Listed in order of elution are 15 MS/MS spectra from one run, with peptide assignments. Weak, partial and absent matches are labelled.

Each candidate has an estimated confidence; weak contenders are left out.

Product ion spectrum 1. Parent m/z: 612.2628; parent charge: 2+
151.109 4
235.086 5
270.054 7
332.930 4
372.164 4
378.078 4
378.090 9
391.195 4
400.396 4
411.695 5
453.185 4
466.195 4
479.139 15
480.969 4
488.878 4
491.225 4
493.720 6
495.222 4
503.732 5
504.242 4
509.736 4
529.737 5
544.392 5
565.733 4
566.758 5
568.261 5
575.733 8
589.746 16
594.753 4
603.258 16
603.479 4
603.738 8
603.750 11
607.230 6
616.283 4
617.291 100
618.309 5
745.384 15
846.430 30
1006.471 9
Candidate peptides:
  (cam)-C(cam)C(cam)TKPESER	0.90
Monoisotopic mass: 1222.5071 Da; Bond coverage: 5 of 8
Fragment annotation: 391.195 -> y3, 617.291 -> y5, 745.384 -> y6, 846.430 -> y7, 1006.471 -> y8, 503.732 -> y8^2+, 378.090 -> b2, 479.139 -> b3, 607.230 -> b4, 495.222 -> y8-NH3^2+, 603.258 -> p-H2O^2+, 603.750 -> p-NH3^2+

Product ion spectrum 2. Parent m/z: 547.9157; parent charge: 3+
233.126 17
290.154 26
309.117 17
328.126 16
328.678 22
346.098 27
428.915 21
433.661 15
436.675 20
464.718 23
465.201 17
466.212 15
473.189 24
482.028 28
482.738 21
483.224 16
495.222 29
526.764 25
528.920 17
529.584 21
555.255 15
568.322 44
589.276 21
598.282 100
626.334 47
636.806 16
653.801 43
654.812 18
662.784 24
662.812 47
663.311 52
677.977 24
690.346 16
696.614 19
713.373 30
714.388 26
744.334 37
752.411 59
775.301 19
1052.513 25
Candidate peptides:
  GPYESGSGH(cam)SSGLGHR	0.40
Fragment annotation: 626.334 -> y6, 713.373 -> y7, 482.738 -> y9^2+, 598.282 -> y12^2+, 662.812 -> y13^2+, 744.334 -> y14^2+, 589.276 -> y12-H2O^2+, 653.801 -> y13-H2O^2+, 290.154 -> a3, 663.311 -> y13^2+ isotope

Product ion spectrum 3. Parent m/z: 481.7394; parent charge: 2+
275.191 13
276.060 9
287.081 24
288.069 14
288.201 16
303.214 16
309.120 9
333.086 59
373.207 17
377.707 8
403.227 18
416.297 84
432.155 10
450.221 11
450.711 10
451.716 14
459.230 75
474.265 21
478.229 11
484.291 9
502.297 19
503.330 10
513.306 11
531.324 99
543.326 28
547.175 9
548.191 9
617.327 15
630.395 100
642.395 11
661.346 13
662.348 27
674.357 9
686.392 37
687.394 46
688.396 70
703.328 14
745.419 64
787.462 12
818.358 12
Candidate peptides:
  (cam)-C(cam)DVDIRK	0.90
Monoisotopic mass: 961.4651 Da; Bond coverage: 5 of 6
Fragment annotation: 303.214 -> y2, 416.297 -> y3, 531.324 -> y4, 630.395 -> y5, 745.419 -> y6, 333.086 -> b2, 432.155 -> b3, 547.175 -> b4

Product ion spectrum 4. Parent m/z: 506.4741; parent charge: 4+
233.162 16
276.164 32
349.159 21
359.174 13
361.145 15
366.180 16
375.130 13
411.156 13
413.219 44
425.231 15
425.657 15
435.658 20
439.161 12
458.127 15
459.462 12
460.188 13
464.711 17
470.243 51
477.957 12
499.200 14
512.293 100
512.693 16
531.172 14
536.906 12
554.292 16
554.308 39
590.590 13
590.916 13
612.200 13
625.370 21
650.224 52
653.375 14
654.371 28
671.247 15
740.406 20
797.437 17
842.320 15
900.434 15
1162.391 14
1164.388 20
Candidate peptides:
  (cam)-VHC(cam)C(cam)PHGAFC(cam)DLVHTR	0.35
Fragment annotation: 276.164 -> y2, 413.219 -> y3, 512.293 -> y4, 625.370 -> y5, 740.406 -> y6, 900.434 -> y7, 458.127 -> internal HC(cam)C(cam)

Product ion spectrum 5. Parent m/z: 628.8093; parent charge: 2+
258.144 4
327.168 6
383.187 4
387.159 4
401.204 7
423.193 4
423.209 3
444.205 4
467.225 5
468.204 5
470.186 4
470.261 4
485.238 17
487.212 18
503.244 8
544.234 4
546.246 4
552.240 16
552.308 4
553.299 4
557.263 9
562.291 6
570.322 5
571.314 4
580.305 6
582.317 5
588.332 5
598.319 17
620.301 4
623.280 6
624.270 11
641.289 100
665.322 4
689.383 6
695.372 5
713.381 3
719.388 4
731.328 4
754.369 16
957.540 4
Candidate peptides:
  GLSSGTLPGPGNEA	0.90
Monoisotopic mass: 1255.6044 Da; Bond coverage: 5 of 13
Fragment annotation: 487.212 -> y5, 544.234 -> y6, 641.289 -> y7, 754.369 -> y8, 258.144 -> b3, 503.244 -> b6, 713.381 -> b8, 470.186 -> y5-NH3, 623.280 -> y7-H2O, 327.168 -> b4-H2O, 485.238 -> b6-H2O, 598.319 -> b7-H2O, 695.372 -> b8-H2O, 552.240 -> internal PGPGNE

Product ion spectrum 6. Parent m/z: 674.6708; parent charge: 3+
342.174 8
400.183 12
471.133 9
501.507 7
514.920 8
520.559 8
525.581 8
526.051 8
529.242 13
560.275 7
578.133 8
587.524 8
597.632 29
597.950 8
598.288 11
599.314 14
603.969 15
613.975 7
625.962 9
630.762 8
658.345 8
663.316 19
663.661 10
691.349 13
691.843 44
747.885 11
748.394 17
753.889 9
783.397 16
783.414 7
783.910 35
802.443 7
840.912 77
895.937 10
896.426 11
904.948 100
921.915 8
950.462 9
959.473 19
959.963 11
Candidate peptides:
  NVQDAIADAEQRGEH(cam)ALK	0.20
  NVQDAIAD(cam)AEQRGEHALK	0.05
  NVQDAIADAEQRGE(cam)HALK	0.05
  NVQDAIADAE(cam)QRGEHALK	0.05
The fragments leave the site open.
Fragment annotation (top candidate): 691.349 -> y12^2+, 747.885 -> y13^2+, 783.397 -> y14^2+, 840.912 -> y15^2+, 904.948 -> y16^2+, 342.174 -> b3, 895.937 -> y16-H2O^2+, 896.426 -> y16-NH3^2+

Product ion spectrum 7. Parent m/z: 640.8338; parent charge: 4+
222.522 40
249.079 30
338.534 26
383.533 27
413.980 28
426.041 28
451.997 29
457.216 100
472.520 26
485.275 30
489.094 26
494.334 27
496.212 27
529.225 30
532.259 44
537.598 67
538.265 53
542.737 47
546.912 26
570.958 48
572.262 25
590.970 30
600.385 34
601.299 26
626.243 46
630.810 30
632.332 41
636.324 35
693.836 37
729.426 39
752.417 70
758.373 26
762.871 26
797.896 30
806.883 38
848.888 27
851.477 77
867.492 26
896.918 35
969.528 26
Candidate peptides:
  (cam)-YHVPVVVVPEGSASDTHEQAILR	0.35
Fragment annotation: 600.385 -> y5, 729.426 -> y6, 537.598 -> y15^3+, 457.216 -> b3, 752.417 -> b6, 851.477 -> b7, 758.373 -> b21^3+, 636.324 -> p-H2O^4+, 494.334 -> internal PVVVV, 496.212 -> internal THEQ, 529.225 -> internal PEGSAS

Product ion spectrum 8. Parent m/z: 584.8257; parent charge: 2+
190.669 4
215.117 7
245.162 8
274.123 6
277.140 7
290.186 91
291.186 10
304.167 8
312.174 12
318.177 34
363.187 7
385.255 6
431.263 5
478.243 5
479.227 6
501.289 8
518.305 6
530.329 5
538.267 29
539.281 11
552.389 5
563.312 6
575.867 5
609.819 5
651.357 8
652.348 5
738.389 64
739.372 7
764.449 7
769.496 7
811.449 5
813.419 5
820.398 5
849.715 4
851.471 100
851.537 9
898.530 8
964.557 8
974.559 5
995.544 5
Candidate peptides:
  (cam)-FLLSLPEHR	0.80
Fragment annotation: 312.174 -> y2, 538.267 -> y4, 651.357 -> y5, 738.389 -> y6, 851.471 -> y7, 964.557 -> y8, 318.177 -> b2, 431.263 -> b3, 518.305 -> b4, 290.186 -> a2

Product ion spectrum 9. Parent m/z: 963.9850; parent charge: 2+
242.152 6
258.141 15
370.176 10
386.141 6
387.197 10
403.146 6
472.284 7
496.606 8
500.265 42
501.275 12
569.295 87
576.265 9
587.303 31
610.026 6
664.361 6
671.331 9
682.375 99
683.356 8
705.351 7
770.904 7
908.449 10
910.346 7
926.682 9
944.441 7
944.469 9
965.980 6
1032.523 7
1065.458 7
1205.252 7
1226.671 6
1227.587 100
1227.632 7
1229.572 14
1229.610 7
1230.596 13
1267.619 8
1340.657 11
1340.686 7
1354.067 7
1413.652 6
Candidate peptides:
  (cam)-TVELSIPADPANLDSEAK	0.40
Fragment annotation: 944.469 -> y9, 1227.587 -> y12, 1340.657 -> y13, 770.904 -> y15^2+, 258.141 -> b2, 500.265 -> b4, 587.303 -> b5, 705.351 -> y14-H2O^2+, 569.295 -> b5-H2O, 682.375 -> b6-H2O, 403.146 -> internal DSEA

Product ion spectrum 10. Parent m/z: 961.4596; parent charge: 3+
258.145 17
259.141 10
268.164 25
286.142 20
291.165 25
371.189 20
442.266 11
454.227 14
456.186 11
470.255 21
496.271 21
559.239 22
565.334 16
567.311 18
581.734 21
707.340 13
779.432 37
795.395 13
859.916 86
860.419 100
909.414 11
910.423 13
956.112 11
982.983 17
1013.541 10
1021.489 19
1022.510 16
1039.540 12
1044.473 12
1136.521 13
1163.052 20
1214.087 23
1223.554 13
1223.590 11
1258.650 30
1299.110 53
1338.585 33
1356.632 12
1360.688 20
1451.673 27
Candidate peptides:
  (cam)-VEGDTC(cam)SLNEFTITGSTYAPIGEVHK	0.30
  VE(cam)GDTC(cam)SLNEFTITGSTYAPIGEVHK	0.05
The fragments leave the site open.
Fragment annotation (top candidate): 779.432 -> y7, 1013.541 -> y9, 1258.650 -> y12, 1299.110 -> y24^2+, 286.142 -> b2, 559.239 -> b5, 258.145 -> a2, 268.164 -> internal PIG

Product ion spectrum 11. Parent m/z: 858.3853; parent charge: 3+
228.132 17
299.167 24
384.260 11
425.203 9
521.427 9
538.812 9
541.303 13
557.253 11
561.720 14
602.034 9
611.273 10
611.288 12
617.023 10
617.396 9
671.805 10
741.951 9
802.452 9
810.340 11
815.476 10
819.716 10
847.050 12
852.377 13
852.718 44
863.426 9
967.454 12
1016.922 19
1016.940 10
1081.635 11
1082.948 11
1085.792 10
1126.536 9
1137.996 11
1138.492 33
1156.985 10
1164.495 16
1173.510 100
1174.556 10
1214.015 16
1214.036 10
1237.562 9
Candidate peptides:
  VQALEEANNDLENKIQDWYDK plus a calcium ion in place of two protons (+37.947 Da), site not determined	0.40
Fragment annotation: 425.203 -> y3, 611.288 -> y4, 967.454 -> y7, 1016.940 -> y16^2+, 1137.996 -> y18^2+, 1173.510 -> y19^2+, 1237.562 -> y20^2+, 228.132 -> b2, 299.167 -> b3, 541.303 -> b5, 1214.015 -> b20^2+, 1164.495 -> y19-H2O^2+, 852.377 -> p-H2O^3+, 852.718 -> p-NH3^3+

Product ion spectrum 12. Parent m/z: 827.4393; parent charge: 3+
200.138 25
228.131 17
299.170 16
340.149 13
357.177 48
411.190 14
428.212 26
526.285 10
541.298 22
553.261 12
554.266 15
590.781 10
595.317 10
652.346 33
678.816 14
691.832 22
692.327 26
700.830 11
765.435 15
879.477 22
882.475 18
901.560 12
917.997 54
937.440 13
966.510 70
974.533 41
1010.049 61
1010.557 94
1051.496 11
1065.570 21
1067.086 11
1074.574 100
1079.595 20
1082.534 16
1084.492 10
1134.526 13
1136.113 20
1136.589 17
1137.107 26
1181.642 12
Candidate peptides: unknown

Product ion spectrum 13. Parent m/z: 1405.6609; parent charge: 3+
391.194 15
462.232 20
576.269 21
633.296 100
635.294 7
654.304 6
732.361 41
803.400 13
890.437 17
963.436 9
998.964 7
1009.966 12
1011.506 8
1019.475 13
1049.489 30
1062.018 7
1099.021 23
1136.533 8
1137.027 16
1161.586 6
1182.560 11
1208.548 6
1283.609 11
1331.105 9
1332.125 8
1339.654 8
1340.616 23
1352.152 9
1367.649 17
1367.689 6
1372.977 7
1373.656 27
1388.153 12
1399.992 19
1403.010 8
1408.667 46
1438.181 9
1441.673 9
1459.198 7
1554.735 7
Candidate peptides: unknown

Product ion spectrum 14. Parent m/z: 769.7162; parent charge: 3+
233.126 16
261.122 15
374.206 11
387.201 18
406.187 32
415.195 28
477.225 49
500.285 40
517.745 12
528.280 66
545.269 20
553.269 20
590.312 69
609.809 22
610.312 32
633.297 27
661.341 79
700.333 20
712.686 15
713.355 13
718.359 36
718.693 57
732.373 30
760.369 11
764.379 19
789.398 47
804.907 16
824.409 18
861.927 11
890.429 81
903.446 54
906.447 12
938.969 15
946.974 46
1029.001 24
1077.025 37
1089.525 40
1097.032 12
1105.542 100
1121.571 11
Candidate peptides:
  NNWIFID(cam)EEQAFGVRGQAR	0.20
  NNWIFIDE(cam)EQAFGVRGQAR	0.15
The fragments leave the site open.
Fragment annotation (top candidate): 374.206 -> y3, 609.809 -> y11^2+, 760.369 -> y13^2+, 890.429 -> y15^2+, 946.974 -> y16^2+, 1097.032 -> y18^2+, 938.969 -> b15^2+, 610.312 -> y11^2+ isotope

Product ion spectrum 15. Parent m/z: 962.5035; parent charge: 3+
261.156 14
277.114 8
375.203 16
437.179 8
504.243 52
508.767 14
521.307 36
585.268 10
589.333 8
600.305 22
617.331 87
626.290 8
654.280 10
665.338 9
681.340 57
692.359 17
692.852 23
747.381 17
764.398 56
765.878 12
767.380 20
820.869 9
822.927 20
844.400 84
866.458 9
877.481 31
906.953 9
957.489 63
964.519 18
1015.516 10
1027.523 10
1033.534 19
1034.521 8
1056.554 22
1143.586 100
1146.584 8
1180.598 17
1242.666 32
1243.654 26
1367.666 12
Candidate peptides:
  (cam)-LGFEIFLSSFQGFLVSVLYC(cam)FINK	0.75
Fragment annotation: 261.156 -> y2, 521.307 -> y4, 681.340 -> y5, 844.400 -> y6, 957.489 -> y7, 1056.554 -> y8, 1143.586 -> y9, 1242.666 -> y10, 375.203 -> b3, 504.243 -> b4, 617.331 -> b5, 764.398 -> b6, 877.481 -> b7, 964.519 -> b8, 1033.534 -> b9-H2O, 1180.598 -> b10-H2O, 589.333 -> a5

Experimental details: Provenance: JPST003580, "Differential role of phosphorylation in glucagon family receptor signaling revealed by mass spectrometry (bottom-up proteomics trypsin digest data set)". Organism: Homo sapiens. Conditions of this sample: strain: FreeStyle 293-F; material: cells; treatment: vehicle (DMSO); time: 10 min. Protease used: trypsin.